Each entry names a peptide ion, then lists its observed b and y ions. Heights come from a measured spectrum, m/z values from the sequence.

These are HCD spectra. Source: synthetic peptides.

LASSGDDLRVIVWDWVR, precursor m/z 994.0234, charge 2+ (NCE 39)
175.1190 67 y1
185.1284 16 b2
272.1605 6 b3
274.1874 7 y2
460.2667 100 y3
575.2936 8 y4
614.8511 3 y9^2+
646.2679 3 b7
671.3931 67 y10^2+
728.9066 16 y11^2+
761.3729 13 y5
858.4468 2 y14^2+
860.4413 14 y6
915.4531 7 b9
937.4814 3 y16^2+
973.5254 21 y7
1014.5214 4 b10
1072.5939 21 y8
1127.6055 5 b11
1226.6740 5 b12
1456.8059 6 y11
1527.7802 33 b14

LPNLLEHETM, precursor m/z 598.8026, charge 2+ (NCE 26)
150.0583 9 y1
211.1441 8 b2
251.1060 14 y2
325.1870 9 b3
380.1486 2 y3
409.2320 3 b7^2+
438.2711 9 b4
473.7533 19 b8^2+
493.7342 3 y8^2+
517.2075 10 y4
524.2771 38 b9^2+
542.2606 100 y9^2+
551.3552 5 b5
646.2501 10 y5
680.3978 4 b6
759.3342 16 y6
817.4567 6 b7
872.4182 6 y7
946.4993 11 b8
986.4612 20 y8
1047.5470 6 b9
1083.5139 13 y9

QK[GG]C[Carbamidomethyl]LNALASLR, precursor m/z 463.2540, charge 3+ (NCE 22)
175.1190 1 y1
223.6397 2 y4^2+
280.1818 7 y5^2+
288.2030 2 y2
315.7003 2 y6^2+
375.2350 22 y3
379.6843 7 b5^2+
415.2029 16 b6^2+
446.2722 100 y4
471.7449 4 b7^2+
507.2635 1 b8^2+
559.3562 30 y5
630.3933 15 y6
644.3185 2 b4
744.4363 3 y7
758.3614 3 b5
829.3985 14 b6

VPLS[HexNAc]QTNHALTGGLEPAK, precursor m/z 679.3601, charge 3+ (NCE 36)
147.1128 21 y1
197.1284 22 b2
218.1499 12 y2
310.2125 5 b3
315.2027 100 y3
444.2453 8 y4
547.3036 4 y11^2+
557.3293 2 y5
604.3251 2 y12^2+
614.3508 5 y6
654.8489 3 y13^2+
671.3723 13 y7
718.8782 4 y14^2+
772.4199 18 y8
885.5040 17 y9
920.4760 3 y16^2+
956.5411 14 y10
1080.5320 3 b8
1093.6000 8 y11
1207.6429 5 y12
1308.6907 5 y13

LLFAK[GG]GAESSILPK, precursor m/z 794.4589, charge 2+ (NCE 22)
147.1128 3 y1
227.1754 13 b2
244.1656 68 y2
357.2496 18 y3
374.2438 11 b3
445.2809 8 b4
470.3337 3 y4
557.3657 4 y5
572.3220 9 y10^2+
607.8406 21 y11^2+
644.3978 9 y6
681.3748 100 y12^2+
687.4188 35 b5
737.9169 16 y13^2+
744.4403 6 b6
773.4404 16 y7
815.4774 8 b7
844.4775 18 y8
901.4989 66 y9
944.5200 6 b8
1031.5520 4 b9
1118.5841 4 b10
1143.6368 20 y10
1214.6740 14 y11
1231.6681 15 b11
1344.7522 50 b12
1361.7423 9 y12

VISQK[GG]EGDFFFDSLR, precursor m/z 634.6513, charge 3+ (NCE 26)
175.1190 3 y1
213.1598 29 b2
288.2030 2 y2
300.1918 3 b3
319.1689 4 y5^2+
375.2350 10 y3
392.7030 7 y6^2+
466.2372 3 y7^2+
486.2433 2 b8^2+
490.2620 23 y4
559.7775 4 b9^2+
633.3117 2 b10^2+
637.3304 52 y5
670.3882 1 b5
737.8517 23 y11^2+
784.3988 28 y6
801.8810 5 y12^2+
845.3970 100 y13^2+
901.9390 11 y14^2+
931.4672 11 y7
971.4792 5 b8
1046.4941 4 y8
1103.5156 13 y9
1118.5476 6 b9
1232.5582 8 y10
1265.6161 2 b10
1474.6962 2 y11

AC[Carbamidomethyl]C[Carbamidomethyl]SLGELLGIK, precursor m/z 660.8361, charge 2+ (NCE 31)
147.1128 10 y1
232.0750 56 b2
260.1969 3 y2
317.2183 25 y3
392.1057 10 b3
430.3024 20 y4
479.1377 5 b4
543.3865 16 y5
545.3022 6 y10^2+
625.3176 13 y11^2+
672.4291 9 y6
729.4505 82 y7
842.5346 41 y8
929.5666 69 y9
1089.5973 100 y10

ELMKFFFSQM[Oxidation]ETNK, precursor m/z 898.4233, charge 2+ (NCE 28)
147.1128 20 y1
243.1339 75 b2
261.1557 19 y2
362.2034 19 y3
374.1744 24 b3
502.2694 20 b4
649.3378 58 b5
711.8397 53 y11^2+
766.3400 11 y6
777.3600 50 y12^2+
796.4062 35 b6
833.9020 13 y13^2+
853.3720 71 y7
943.4746 17 b7
1000.4404 46 y8
1147.5088 86 y9
1158.5652 18 b9
1294.5773 100 y10
1422.6722 17 y11

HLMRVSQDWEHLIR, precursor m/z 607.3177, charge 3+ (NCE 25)
175.1190 27 y1
251.1503 33 b2
269.6766 13 y4^2+
288.2030 7 y2
401.2871 7 y3
426.7291 7 b7^2+
427.2376 18 y6^2+
484.2426 36 b8^2+
484.7511 18 y7^2+
538.3460 27 y4
548.7803 4 y8^2+
577.2822 11 b9^2+
641.8035 24 b10^2+
667.3886 11 y5
710.3329 7 b11^2+
719.8811 4 y11^2+
766.8750 9 b12^2+
785.4014 100 y12^2+
823.4170 16 b13^2+
841.9434 69 y13^2+
853.4679 16 y6
967.4778 18 b8
968.4948 11 y7
1282.5997 4 b10

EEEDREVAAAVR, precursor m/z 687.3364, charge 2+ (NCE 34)
175.1190 81 y1
259.0925 11 b2
274.1874 5 y2
345.2245 11 y3
416.2616 17 y4
436.2591 100 y8^2+
479.7093 5 b8^2+
487.2987 41 y5
493.7725 64 y9^2+
515.2278 7 b9^2+
558.2938 41 y10^2+
586.3671 31 y6
622.8151 40 y11^2+
659.2631 9 b5
715.4097 36 y7
788.3057 7 b6
887.3741 4 b7
958.4113 10 b8
1029.4484 18 b9
1100.4855 39 b10
1199.5538 18 b11

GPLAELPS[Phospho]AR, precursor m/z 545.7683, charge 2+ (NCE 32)
155.0815 100 b2
175.1190 14 y1
246.1561 16 y2
268.1656 54 b3
339.2027 24 b4
413.1544 6 y3
510.2072 13 y4
581.3293 8 b6
623.2913 13 y5
752.3339 8 y6
823.3710 34 y7
936.4550 12 y8

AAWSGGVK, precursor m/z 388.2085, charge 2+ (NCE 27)
143.0815 24 b2
147.1128 6 y1
246.1812 2 y2
303.2027 3 y3
317.1714 8 y6^2+
329.1608 2 b3
352.6899 2 y7^2+
360.2242 14 y4
447.2562 56 y5
633.3355 100 y6
704.3726 19 y7